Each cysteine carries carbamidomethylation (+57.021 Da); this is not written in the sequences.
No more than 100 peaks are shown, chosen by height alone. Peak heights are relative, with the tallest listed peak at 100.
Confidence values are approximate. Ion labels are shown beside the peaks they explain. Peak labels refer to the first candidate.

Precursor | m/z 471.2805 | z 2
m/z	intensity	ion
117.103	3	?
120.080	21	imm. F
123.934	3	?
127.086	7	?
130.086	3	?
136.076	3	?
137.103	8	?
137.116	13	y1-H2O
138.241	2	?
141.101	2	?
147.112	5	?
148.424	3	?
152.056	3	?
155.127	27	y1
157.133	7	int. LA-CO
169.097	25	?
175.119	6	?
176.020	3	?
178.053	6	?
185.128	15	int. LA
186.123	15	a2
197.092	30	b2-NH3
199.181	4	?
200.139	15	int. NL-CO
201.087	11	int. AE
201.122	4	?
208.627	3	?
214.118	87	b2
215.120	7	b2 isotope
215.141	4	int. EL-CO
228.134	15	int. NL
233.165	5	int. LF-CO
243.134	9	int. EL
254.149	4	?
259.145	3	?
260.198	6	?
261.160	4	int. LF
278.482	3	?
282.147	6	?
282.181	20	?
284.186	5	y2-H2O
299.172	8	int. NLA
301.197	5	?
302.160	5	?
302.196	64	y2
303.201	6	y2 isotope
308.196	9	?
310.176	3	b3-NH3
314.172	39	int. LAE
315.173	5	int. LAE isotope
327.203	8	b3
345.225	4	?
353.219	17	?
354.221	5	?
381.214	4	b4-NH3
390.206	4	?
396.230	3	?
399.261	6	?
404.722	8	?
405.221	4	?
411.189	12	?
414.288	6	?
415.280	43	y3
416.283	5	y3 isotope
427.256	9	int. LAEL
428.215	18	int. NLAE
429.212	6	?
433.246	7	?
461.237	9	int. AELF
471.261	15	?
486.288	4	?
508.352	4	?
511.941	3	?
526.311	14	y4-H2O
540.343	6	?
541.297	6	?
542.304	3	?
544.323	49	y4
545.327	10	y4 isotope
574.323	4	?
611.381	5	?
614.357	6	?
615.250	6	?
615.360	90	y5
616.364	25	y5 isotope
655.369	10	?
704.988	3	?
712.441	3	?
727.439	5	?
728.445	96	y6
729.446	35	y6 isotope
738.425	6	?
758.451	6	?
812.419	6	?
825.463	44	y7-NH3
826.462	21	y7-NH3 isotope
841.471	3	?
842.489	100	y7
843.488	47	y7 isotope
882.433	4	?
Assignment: VNLAELFK[Label:13C(6)15N(2)], near certain
Modifications: a heavy SILAC label on K8 | Calculated monoisotopic mass: 940.5473 Da | Precursor mass error: -0.9 ppm | Share of listed intensity explained: 75% | Cleavages seen: 7 of 7 | Source protein: Peroxiredoxin-5, mitochondrial (PRDX5, P30044) | Position in protein: 76-83 | Species: Homo sapiens | Precursor neutral mass: 940.546 Da | Residues whose order the peaks leave open: none

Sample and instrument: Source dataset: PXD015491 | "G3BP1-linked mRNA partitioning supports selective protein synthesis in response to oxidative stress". Organism of origin: Homo sapiens. Experimental condition: strain: PC-3; material: cells; extract: streptavidin pull-down of APEX-biotinylated proteins; silac mix: light empty-vector APEX control and heavy APEX-G3BP1. Proteolysis was carried out with trypsin. The measurements used Orbitrap Fusion Lumos as the mass spectrometer and HCD for fragmentation.